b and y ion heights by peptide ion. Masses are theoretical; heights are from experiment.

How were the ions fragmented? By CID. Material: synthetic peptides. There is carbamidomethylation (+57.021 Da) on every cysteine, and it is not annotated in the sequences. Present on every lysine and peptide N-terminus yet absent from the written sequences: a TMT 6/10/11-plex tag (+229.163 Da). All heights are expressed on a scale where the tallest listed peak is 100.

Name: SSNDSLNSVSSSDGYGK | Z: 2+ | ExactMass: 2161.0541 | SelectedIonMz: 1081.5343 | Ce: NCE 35
mass	I [%]	annotation
317.202	1	b1
376.276	5	y1
404.234	2	b2
433.297	9	y2
518.277	5	b3
596.361	2	y3
633.304	61	b4
653.382	100	y4
720.336	10	b5
721.870	6	y12²⁺
768.409	7	y5
833.420	8	b6
855.441	9	y6
942.473	10	y7
947.463	13	b7
1029.505	31	y8
1034.495	11	b8
1128.573	4	y9
1133.564	14	b9
1215.605	10	y10
1220.596	6	b10
1307.628	2	b11
1329.648	7	y11
1394.660	2	b12
1442.732	2	y12
1509.687	31	b13
1529.765	22	y13
1644.791	1	y14
1729.771	1	b15
$$$$

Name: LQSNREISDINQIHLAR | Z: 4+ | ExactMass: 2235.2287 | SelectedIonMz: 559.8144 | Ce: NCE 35
mass	I [%]	annotation
175.119	3	y1
246.156	4	y2
248.653	11	y4²⁺
305.195	2	y5²⁺
343.254	2	b1
359.240	12	y3
360.537	8	y9³⁺
369.224	2	y6²⁺
414.748	4	b5²⁺
426.246	5	y7²⁺
427.242	2	y11³⁺
470.256	2	y12³⁺
471.313	3	b2
479.269	6	b6²⁺
482.788	17	y8²⁺
496.299	57	y4
522.290	3	y13³⁺
535.811	14	b7²⁺
540.301	14	y9²⁺
579.327	5	b8²⁺
583.817	3	y10²⁺
589.315	2	y15³⁺
609.383	16	y5
626.673	14	b14³⁺
632.001	4	y16³⁺
636.841	100	b9²⁺
640.359	1	y11²⁺
664.367	10	b15³⁺
672.388	2	b4
688.046	4	b16³⁺
693.383	48	b10²⁺
704.881	1	y12²⁺
737.442	7	y6
750.404	29	b11²⁺
782.931	1	y13²⁺
814.434	47	b12²⁺
851.485	2	y7
870.976	14	b13²⁺
964.569	1	y8
$$$$

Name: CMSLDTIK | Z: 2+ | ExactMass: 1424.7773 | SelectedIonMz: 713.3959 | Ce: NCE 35
mass	I [%]	annotation
376.276	33	y1
390.201	18	b1
489.360	9	y2
521.241	11	b2
590.407	96	y3
608.273	15	b3
705.434	14	y4
721.357	5	b4
818.518	9	y5
836.384	100	b5
905.551	19	y6
937.432	13	b6
1036.591	18	y7
1050.516	11	b7
$$$$

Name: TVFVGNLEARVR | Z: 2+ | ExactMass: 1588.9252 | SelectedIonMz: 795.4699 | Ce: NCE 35
mass	I [%]	annotation
274.187	5	y2
331.218	12	b1
429.251	3	y7²⁺
430.286	19	b2
501.326	66	y4
507.296	2	y9²⁺
577.355	38	b3
630.368	17	y5
658.880	12	b10²⁺
676.423	28	b4
708.414	34	b11²⁺
733.445	14	b5
743.452	14	y6
847.488	16	b6
857.495	12	y7
914.517	21	y8
960.572	14	b7
1013.585	12	y9
1089.614	100	b8
1160.653	24	y10
1259.722	7	y11
1316.752	5	b10
1415.821	28	b11
$$$$

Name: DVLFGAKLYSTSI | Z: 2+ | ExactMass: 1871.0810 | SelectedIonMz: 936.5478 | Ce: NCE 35
mass	I [%]	annotation
345.197	31	b1
444.266	19	b2
556.332	21	y8²⁺
557.350	22	b3
570.277	2	y5
595.371	2	b7²⁺
651.913	66	b8²⁺
683.361	4	y6
704.418	23	b4
714.919	7	y11²⁺
733.445	100	b9²⁺
761.440	11	b5
764.453	5	y12²⁺
776.961	55	b10²⁺
827.484	50	b11²⁺
832.477	20	b6
871.000	57	b12²⁺
1040.619	14	y7
1111.656	8	y8
1168.677	34	y9
1189.734	3	b7
1302.819	7	b8
1315.746	37	y10
1428.830	17	y11
1465.882	1	b9
1527.898	9	y12
$$$$

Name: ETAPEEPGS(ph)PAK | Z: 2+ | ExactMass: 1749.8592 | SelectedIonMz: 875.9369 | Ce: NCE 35
mass	I [%]	annotation
359.213	11	b1
376.276	41	y1
433.223	3	y6²⁺
447.313	3	y2
460.260	19	b2
531.298	57	b3
544.366	100	y3
562.265	2	y8²⁺
610.792	4	y9²⁺
628.350	1	b4
646.310	4	y10²⁺
696.834	3	y11²⁺
711.364	3	y4
757.393	37	b5
768.385	20	y5
865.438	16	y6
886.436	54	b6
983.488	2	b7
994.481	6	y7
1040.510	6	b8
1123.523	13	y8
1207.508	3	b9
1220.576	25	y9
1291.613	2	y10
1375.598	12	b11
1392.661	7	y11
$$$$

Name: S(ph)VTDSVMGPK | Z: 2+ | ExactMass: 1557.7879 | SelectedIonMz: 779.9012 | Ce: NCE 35
mass	I [%]	annotation
376.276	62	y1
397.169	16	b1
473.328	44	y2
496.237	3	b2
530.350	65	y3
532.286	4	y8²⁺
597.285	5	b3
661.390	59	y4
712.312	65	b4
760.459	25	y5
799.344	5	b5
847.491	100	y6
898.412	6	b6
962.518	20	y7
1029.453	32	b7
1063.566	23	y8
1086.474	24	b8
1162.634	16	y9
1183.527	9	b9
$$$$

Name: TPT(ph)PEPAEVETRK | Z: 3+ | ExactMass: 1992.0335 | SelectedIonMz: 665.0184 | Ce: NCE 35
mass	I [%]	annotation
317.216	4	y3²⁺
331.218	5	b1
376.276	5	y1
428.271	3	b2
431.271	6	y5²⁺
495.793	2	y6²⁺
531.311	1	y7²⁺
532.377	1	y2
579.838	21	y8²⁺
609.285	8	b3
633.424	55	y3
644.359	34	y9²⁺
692.885	100	y10²⁺
783.392	14	y11²⁺
809.390	2	b12²⁺
831.919	6	y12²⁺
835.380	4	b5
861.536	2	y5
932.433	2	b6
1003.470	2	b7
$$$$

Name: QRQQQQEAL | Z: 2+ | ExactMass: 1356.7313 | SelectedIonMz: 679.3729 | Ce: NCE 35
mass	I [%]	annotation
358.229	3	b1
385.727	2	b4²⁺
449.756	6	b5²⁺
514.330	22	b2
578.307	100	b7²⁺
588.299	1	y5
613.826	48	b8²⁺
642.388	2	b3
770.447	5	b4
898.506	5	b5
1000.517	4	y8
1026.564	3	b6
$$$$

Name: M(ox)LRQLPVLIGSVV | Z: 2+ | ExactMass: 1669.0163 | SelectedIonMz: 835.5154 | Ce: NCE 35
mass	I [%]	annotation
542.331	15	b7²⁺
598.873	62	b8²⁺
646.391	15	b3
647.416	15	y12²⁺
655.415	77	b9²⁺
683.926	62	b10²⁺
686.445	38	y7
727.442	100	b11²⁺
776.976	100	b12²⁺
783.497	23	y8
887.533	31	b5
1083.655	15	b7
1196.739	23	b8
1309.823	15	b9
$$$$

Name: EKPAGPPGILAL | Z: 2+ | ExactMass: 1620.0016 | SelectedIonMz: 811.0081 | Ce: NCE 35
mass	I [%]	annotation
359.213	2	b1
519.821	4	b6²⁺
568.347	1	b7²⁺
583.381	2	y6
596.858	29	b8²⁺
653.400	72	b9²⁺
680.434	9	y7
709.942	100	b10²⁺
716.471	9	b2
737.456	2	y8
745.461	60	b11²⁺
884.561	6	b4
905.545	5	y10
941.582	12	b5
1038.635	2	b6
1262.803	2	y11
1305.793	2	b9
$$$$

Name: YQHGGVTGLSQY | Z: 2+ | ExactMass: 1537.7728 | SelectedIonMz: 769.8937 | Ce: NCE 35
mass	I [%]	annotation
310.140	4	y2
393.234	2	b1
397.172	7	y3
436.235	8	b6²⁺
486.759	10	b7²⁺
510.256	1	y4
515.269	46	b8²⁺
521.292	11	b2
567.277	5	y5
571.811	63	b9²⁺
573.781	7	y11²⁺
615.327	30	b10²⁺
658.351	27	b3
668.325	17	y6
679.357	100	b11²⁺
715.372	9	b4
772.394	2	b5
824.415	2	y8
871.462	43	b6
881.436	7	y9
972.510	14	b7
1018.495	7	y10
1029.531	9	b8
1142.616	43	b9
1229.648	12	b10
$$$$

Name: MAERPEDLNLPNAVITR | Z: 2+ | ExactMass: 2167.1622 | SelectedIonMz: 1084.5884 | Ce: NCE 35
mass	I [%]	annotation
361.211	2	b1
389.251	1	y3
432.248	3	b2
488.319	1	y4
559.356	1	y5
561.290	9	b3
643.324	2	b9²⁺
699.866	8	b10²⁺
717.392	11	b4
770.452	12	y7
804.447	18	y14²⁺
805.414	9	b12²⁺
840.932	18	b13²⁺
868.968	1	y15²⁺
883.536	7	y8
890.467	16	b14²⁺
904.487	2	y16²⁺
943.487	16	b6
947.009	5	b15²⁺
997.579	12	y9
1058.514	100	b7
1110.663	100	y10
1171.598	2	b8
1225.690	19	y11
1285.641	4	b9
1398.725	8	b10
1451.785	18	y13
1607.886	2	y14
1609.821	2	b12
1779.926	2	b14
1893.010	1	b15
1994.058	3	b16
$$$$

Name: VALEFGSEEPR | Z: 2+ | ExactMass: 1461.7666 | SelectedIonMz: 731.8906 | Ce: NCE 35
mass	I [%]	annotation
272.172	60	y2
329.239	21	b1
400.276	19	b2
401.214	12	y3
513.360	15	b3
530.257	2	y4
617.289	5	y5
642.402	43	b4
674.310	12	y6
789.471	12	b5
821.379	37	y7
846.492	8	b6
933.524	9	b7
950.421	18	y8
1062.567	27	b8
1063.505	28	y9
1134.543	44	y10
1191.609	100	b9
1288.662	3	b10
$$$$